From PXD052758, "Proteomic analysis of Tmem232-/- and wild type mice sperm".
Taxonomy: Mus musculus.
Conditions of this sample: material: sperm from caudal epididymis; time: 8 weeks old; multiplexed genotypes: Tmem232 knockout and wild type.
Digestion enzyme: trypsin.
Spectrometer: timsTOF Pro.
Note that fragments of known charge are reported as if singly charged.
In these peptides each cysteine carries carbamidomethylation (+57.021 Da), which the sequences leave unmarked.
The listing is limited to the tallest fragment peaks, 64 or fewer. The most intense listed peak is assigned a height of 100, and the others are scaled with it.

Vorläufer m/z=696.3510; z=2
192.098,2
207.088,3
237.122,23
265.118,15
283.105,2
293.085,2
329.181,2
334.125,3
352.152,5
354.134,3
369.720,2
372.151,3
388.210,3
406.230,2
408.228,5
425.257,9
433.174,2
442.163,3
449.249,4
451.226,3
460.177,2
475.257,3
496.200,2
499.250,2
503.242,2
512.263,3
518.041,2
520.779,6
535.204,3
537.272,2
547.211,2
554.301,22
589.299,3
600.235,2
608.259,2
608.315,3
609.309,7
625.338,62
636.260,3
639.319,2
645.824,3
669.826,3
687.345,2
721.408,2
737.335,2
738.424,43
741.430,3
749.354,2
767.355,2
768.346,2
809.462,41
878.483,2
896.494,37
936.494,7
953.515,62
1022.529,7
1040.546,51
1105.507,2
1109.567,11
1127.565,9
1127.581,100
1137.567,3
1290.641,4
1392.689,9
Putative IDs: {"TYSSGSAIAEHLR": 0.99}
Mods: none; Elemental formula: C59H94N18O21; Theoretical neutral mass: 1390.6841 Da; Error: +2.4 ppm; Backbone bonds with an ion: 10 of 12; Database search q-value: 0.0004; Source protein: Collagen alpha-5(VI) chain (Col6a5, A6H584); Species: Mus musculus; Observed mass: 1390.687 Da; Peptide ends: one end was not made by the enzyme
Fragment ions: 237.122 -> a2, 265.118 -> b2, 329.181 -> int GSAI, 352.152 -> b3, 369.720 -> y6(2+), 425.257 -> y3, 451.226 -> int IAEH, 496.200 -> b5, 512.263 -> y10-17(2+), 520.779 -> y10(2+), 537.272 -> y4-17, 554.301 -> y4, 608.315 -> y5-17, 625.338 -> y5, 636.260 -> b7-18, 645.824 -> y12(2+), 687.345 -> p-18(2+), 738.424 -> y6, 767.355 -> b8, 809.462 -> y7, 878.483 -> y8-18, 896.494 -> y8, 936.494 -> y9-17, 953.515 -> y9, 1022.529 -> y10-18, 1040.546 -> y10, 1109.567 -> y11-18, 1127.581 -> y11, 1290.641 -> y12